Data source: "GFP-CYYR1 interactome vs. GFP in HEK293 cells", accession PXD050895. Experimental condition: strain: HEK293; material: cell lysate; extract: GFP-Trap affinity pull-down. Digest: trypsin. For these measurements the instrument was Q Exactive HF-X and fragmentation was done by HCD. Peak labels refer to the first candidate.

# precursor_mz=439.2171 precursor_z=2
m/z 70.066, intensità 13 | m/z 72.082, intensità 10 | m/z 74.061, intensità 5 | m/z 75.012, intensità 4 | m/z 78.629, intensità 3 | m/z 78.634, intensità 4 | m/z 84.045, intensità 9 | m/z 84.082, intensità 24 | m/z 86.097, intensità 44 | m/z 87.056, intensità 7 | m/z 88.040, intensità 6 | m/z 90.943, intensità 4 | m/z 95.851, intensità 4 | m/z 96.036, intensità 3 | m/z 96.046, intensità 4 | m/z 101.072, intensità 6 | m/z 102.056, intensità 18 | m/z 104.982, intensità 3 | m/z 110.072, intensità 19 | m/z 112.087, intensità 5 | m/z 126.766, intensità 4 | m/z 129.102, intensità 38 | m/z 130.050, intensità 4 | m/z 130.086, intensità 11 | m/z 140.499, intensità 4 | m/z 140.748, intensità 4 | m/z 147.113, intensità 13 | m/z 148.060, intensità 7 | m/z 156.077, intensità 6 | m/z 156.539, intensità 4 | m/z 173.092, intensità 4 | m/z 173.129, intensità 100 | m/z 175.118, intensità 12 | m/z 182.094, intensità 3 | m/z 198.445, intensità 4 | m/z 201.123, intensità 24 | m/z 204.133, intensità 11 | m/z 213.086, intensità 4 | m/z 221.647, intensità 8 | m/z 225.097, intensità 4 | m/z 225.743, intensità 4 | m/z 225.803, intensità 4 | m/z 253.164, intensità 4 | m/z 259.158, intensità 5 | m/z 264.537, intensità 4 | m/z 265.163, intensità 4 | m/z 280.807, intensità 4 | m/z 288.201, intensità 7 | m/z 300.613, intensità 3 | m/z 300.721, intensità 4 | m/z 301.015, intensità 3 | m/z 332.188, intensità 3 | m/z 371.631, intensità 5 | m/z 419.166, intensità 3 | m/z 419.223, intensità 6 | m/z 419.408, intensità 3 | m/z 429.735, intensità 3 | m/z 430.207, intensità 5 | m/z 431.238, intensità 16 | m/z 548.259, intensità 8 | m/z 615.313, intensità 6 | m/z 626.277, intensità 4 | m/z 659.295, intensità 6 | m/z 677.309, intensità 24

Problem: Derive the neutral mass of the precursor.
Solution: 876.420 Da, which is the difference m/z − 1.00728 multiplied by 2.

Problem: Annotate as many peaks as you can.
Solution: 147.113 = y1, 204.133 = y2, 332.188 = y3, 419.223 = y4, 548.259 = y5, 677.309 = y6, 201.123 = b2, 129.102 = y1-H2O, 130.086 = y1-NH3, 659.295 = y6-H2O, 173.129 = a2, 430.207 = p-H2O++, 84.045 = immonium E-H2O, 84.082 = immonium K-NH3, 86.097 = immonium L/I, 101.072 = immonium Q, 102.056 = immonium E

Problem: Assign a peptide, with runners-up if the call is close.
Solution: SLEESQGK
Conf.: almost certain